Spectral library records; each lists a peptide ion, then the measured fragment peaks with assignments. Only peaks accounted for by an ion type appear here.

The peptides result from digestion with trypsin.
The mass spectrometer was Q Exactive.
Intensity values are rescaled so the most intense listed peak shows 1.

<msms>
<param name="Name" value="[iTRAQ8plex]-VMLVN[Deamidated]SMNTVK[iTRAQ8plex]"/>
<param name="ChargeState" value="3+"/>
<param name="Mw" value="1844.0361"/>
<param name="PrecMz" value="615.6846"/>
<mzs>949.526 931.513 862.489 765.469 747.470 651.428 648.400 620.404 550.381 535.317 507.323 451.313 404.276 376.281 374.235 305.208 246.089 216.098 201.123 198.087 173.128 104.053</mzs>
<intensities>0.15 0.14 0.11 0.16 0.37 0.19 0.79 0.11 0.39 0.76 0.10 1.00 0.83 0.10 0.05 0.24 0.04 0.20 0.04 0.08 0.09 0.37</intensities>
<ann>"b(6)" "b(6)-H2O" "b(5)" "y(4)" "b(4)" "y(3)" "b(3)" "a(3)" "y(2)" "b(2)" "a(2)" "y(1)" "b(1)" "a(1)" "y(4)-H2O++" "whole tag" "internal MN" "internal NT" "internal TV" "internal NT-H2O" "internal TV-CO" "immonium M"</ann>
</msms>
Confidence: firm

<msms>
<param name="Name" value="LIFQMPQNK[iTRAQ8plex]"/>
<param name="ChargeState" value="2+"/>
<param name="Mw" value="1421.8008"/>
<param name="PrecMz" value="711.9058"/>
<mzs>921.501 790.465 693.411 676.387 565.355 502.302 461.253 451.311 407.173 395.740 389.216 374.243 305.208 276.133 261.158 227.175 226.118 199.180 101.071</mzs>
<intensities>0.12 1.00 0.06 0.12 0.25 0.05 0.05 0.21 0.13 0.21 0.07 0.12 0.13 0.87 0.05 0.65 0.17 0.90 0.13</intensities>
<ann>"y(5)" "y(4)" "y(3)" "y(3)-NH3" "y(2)" "b(4)" "y(5)++" "y(1)" "internal FQM" "y(4)++" "internal IFQ" "b(3)" "whole tag" "internal FQ" "internal IF" "b(2)" "internal PQ" "a(2)" "immonium Q"</ann>
</msms>
Confidence: firm